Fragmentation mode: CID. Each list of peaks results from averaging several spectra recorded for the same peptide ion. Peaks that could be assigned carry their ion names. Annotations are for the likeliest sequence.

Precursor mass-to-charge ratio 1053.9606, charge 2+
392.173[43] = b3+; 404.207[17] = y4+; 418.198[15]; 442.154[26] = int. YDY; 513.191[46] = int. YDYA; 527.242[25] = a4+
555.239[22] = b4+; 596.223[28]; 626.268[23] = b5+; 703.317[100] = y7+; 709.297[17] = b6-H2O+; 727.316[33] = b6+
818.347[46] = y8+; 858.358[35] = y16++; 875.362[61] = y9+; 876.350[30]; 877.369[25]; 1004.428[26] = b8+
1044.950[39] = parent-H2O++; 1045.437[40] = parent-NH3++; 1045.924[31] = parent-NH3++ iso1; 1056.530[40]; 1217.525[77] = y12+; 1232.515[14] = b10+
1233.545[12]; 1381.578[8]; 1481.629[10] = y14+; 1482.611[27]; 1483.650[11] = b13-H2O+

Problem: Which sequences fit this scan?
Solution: IYDYATYNDLGDPDSDAAK (almost certain, 99%)